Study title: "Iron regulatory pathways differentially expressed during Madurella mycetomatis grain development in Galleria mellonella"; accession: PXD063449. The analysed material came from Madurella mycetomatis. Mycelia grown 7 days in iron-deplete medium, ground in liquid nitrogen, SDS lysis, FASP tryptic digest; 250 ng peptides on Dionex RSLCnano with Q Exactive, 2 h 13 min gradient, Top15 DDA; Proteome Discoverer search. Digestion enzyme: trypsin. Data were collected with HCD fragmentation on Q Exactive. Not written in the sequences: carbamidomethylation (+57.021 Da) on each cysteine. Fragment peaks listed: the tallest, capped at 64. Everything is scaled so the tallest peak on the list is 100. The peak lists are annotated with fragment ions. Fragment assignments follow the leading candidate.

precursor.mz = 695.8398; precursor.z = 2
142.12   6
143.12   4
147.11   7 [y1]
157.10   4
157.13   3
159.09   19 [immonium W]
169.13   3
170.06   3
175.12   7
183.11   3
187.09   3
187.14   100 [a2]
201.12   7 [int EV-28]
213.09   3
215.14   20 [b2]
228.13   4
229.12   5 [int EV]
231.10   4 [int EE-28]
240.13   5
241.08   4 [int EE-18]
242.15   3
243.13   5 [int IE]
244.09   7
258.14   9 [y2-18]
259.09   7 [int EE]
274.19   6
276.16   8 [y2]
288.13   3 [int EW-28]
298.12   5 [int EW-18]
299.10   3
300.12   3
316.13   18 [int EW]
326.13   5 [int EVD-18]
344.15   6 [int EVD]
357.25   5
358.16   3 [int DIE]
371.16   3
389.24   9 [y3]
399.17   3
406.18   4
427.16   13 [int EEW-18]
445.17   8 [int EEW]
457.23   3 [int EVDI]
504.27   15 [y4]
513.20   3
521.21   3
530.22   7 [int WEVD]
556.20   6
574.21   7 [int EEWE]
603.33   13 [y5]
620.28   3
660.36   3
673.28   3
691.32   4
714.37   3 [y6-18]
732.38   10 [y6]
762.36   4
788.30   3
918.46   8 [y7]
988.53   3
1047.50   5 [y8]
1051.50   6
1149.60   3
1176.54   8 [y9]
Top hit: TIEEWEVDIEK
Assignment confidence: 0.99
Could also be: -
Modifications: none
Chemical formula: C62H95N13O23
Calculated monoisotopic mass: 1389.6664 Da
Precursor error: -1.0 ppm
Intensity explained: 73%
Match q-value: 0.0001
Organism: Madurella mycetomatis
Neutral mass: 1389.665 Da
Order not shown by the fragments: T1-I2
Probable co-eluting peptide: LATTLVHLADYQAAVDCAR [z=3] - y1 175.12, y3 406.18, y4 521.21, y5 620.28, y6 691.32, y7 762.36